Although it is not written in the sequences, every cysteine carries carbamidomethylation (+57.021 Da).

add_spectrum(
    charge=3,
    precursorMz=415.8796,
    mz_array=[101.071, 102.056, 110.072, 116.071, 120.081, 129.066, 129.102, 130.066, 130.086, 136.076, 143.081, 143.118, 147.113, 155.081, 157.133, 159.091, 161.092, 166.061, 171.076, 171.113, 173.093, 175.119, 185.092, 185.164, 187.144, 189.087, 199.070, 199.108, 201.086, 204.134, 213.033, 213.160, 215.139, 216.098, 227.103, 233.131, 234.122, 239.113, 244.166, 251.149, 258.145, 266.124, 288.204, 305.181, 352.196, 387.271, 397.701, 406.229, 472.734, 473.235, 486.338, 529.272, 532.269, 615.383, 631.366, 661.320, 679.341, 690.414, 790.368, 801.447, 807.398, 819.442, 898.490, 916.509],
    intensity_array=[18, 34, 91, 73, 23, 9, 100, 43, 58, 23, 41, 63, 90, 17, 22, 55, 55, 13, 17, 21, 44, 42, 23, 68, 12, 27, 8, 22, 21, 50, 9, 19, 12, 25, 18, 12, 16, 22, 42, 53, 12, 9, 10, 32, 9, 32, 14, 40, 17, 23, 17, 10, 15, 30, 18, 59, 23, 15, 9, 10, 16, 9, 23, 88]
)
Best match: STLHQSWTTGK
Reliability: 99%
Calculated mass: 1244.6149 Da
Precursor error: +1.6 ppm
Explained intensity: 37%
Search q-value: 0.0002
Protein match: Actinin alpha 3a (actn3a, Q7SYD3)
Species: Danio rerio
Observed mass: 1244.617 Da
Residues the ladder does not order: S1-T2, S6-W7
Peak assignments:
| m/z | ion |
|---|---|
| 101.07 | imm. Q |
| 110.07 | imm. H |
| 129.10 | y1-18 |
| 130.09 | y1-17 |
| 147.11 | y1 |
| 159.09 | imm. W |
| 161.09 | a2 |
| 171.08 | b2-18 |
| 189.09 | b2 |
| 204.13 | y2 |
| 305.18 | y3 |
| 352.20 | int. TLH |
| 406.23 | y4 |
| 472.73 | y8^2 |
| 529.27 | y9^2 |
| 679.34 | y6 |
| 790.37 | y7-17 |
| 807.40 | y7 |

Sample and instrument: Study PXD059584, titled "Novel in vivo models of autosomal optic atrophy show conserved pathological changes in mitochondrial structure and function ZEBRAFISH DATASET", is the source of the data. Material from Danio rerio was analysed. Sample details: material: larval heads. Digestion enzyme: trypsin. Spectra were acquired on Q Exactive. Charge deconvolution was applied to those fragments whose charge was readable.